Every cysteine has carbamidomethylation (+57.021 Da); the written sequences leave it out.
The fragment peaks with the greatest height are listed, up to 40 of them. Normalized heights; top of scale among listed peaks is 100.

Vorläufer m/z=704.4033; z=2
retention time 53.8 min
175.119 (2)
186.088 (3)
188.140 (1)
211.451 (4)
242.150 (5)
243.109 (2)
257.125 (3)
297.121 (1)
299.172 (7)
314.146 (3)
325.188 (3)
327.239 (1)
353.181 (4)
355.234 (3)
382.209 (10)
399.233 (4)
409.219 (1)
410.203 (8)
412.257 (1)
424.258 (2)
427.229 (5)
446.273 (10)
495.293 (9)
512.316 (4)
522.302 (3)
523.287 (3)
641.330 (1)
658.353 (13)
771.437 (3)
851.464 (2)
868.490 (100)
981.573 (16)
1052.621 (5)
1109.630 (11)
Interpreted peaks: 175.119 (y1 +R) | 446.273 (y4 +VAT) | 658.353 (y6 +PD) | 771.437 (y7 +I) | 868.490 (y8 +P) | 981.573 (y9 +L) | 1052.621 (y10 +A) | 1109.630 (y11 +G) | 299.172 (b3 +LGQ) | 427.229 (b5 +GA) | 641.330 (y6-NH3) | 851.464 (y8-NH3) | 409.219 (b5-H2O) | 410.203 (b5-NH3) | 522.302 (b6-H2O) | 523.287 (b6-NH3) | 399.233 (a5) | 186.088 (GQ internal) | 242.150 (GAL internal) | 243.109 (GQG internal) | 257.125 (QGA internal) | 314.146 (GQGA internal)
Top candidate: LGQGALPIPDVATR
ID confidence: very high
Formula: C62H106N18O19 | Explained intensity: 83% | Observed mass: 1406.792 Da | Order not shown by the fragments: L1-Q3, P9-D10, V11-T13

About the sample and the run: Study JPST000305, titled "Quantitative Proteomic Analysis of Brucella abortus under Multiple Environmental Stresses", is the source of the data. Sample source (organism): Brucella abortus. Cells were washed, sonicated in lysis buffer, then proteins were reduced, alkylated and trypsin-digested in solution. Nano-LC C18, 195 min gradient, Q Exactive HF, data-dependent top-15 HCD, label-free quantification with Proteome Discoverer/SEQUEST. Sample details: strain: 104-M; material: cells. The peptides come from proteins digested with trypsin.